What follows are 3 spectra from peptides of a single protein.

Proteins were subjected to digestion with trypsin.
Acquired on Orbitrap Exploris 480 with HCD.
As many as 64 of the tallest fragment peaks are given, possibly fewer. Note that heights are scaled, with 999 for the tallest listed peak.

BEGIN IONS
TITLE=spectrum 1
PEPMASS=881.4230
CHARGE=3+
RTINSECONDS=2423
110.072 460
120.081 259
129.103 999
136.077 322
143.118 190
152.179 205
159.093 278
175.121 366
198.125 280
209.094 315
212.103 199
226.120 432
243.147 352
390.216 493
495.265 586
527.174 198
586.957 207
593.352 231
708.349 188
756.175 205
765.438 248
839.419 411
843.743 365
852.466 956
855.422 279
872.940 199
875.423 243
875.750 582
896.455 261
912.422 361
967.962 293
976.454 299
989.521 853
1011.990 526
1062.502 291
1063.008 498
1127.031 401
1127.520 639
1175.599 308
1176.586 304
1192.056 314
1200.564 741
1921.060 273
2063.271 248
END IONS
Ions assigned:
mz,ion
175.12,y1+
593.35,y5+
765.44,y7+
852.47,y8+
989.52,y9+
495.27,y9++
1175.60,y10+
855.42,y15++
912.42,y16++
976.45,y17++
1011.99,y18++
1062.50,y19++
1127.03,y20++
1200.56,y21++
243.15,b2+
390.22,b3+
967.96,y17-NH3++
1192.06,y21-NH3++
226.12,b2-NH3+
875.42,precursor-H2O+++
875.75,precursor-NH3+++
110.07,H immonium
120.08,F immonium
136.08,Y immonium
159.09,W immonium
1063.01,y19++ isotope
Call: NKFETAQNYANDAWHSATSFLAR
Estimated probability: 0.99

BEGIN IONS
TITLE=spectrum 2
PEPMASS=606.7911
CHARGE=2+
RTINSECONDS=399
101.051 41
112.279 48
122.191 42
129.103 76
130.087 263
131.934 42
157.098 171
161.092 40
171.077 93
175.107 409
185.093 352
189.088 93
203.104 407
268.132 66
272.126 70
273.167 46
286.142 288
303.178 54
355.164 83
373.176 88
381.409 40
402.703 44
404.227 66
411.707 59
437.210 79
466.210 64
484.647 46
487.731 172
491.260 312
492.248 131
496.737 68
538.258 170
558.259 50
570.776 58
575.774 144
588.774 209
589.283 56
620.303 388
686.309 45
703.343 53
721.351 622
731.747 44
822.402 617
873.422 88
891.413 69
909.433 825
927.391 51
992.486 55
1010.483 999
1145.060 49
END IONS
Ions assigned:
mz,ion
303.18,y2+
404.23,y3+
491.26,y4+
620.30,y5+
721.35,y6+
822.40,y7+
411.71,y7++
909.43,y8+
1010.48,y9+
203.10,b2+
703.34,y6-H2O+
402.70,y7-H2O++
891.41,y8-H2O+
496.74,y9-H2O++
185.09,b2-H2O+
286.14,b3-H2O+
373.18,b4-H2O+
175.11,a2+
161.09,int(TS-CO)
171.08,int(TS-H2O)
189.09,int(TS)
Call: TTTSTTESTQR
Estimated probability: 0.99

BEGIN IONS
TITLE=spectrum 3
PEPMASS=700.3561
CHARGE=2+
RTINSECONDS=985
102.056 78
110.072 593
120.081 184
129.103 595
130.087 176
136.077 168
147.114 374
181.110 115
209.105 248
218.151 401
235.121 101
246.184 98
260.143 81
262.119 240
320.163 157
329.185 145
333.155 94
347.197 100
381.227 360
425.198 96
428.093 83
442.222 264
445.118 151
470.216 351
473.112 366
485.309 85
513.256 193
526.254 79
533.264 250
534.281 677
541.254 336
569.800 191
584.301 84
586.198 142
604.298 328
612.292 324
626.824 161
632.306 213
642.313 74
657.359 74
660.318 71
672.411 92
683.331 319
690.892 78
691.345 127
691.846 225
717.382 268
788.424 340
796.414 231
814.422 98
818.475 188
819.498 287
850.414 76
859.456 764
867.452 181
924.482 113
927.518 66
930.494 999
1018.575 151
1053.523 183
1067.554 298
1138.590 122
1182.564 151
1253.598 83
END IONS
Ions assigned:
mz,ion
147.11,y1+
218.15,y2+
347.20,y3+
533.26,y5+
604.30,y6+
717.38,y7+
788.42,y8+
859.46,y9+
930.49,y10+
1067.55,y11+
534.28,y11++
1138.59,y12+
569.80,y12++
626.82,y13++
262.12,b2+
333.16,b3+
470.22,b4+
541.25,b5+
612.29,b6+
683.33,b7+
796.41,b8+
867.45,b9+
924.48,b10+
1053.52,b11+
1182.56,b12+
1253.60,b13+
129.10,y1-H2O+
130.09,y1-NH3+
329.19,y3-H2O+
442.22,a4+
513.26,a5+
584.30,a6+
691.35,precursor-H2O++
691.85,precursor-NH3++
181.11,int(AH-CO)
209.11,int(AH)
102.06,E immonium
110.07,H immonium
120.08,F immonium
Call: FNAHAAALAGEEAK
Estimated probability: 0.99

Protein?
Uncharacterized protein (C3Y92_18340, A0A4P6HSC5, Solidesulfovibrio carbinolicus).

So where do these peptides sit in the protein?
NKFETAQNYANDAWHSATSFLAR (13-35), FNAHAAALAGEEAK (432-445), TTTSTTESTQR (605-615).

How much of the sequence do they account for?
Together they cover 48 out of 639 residues (8%).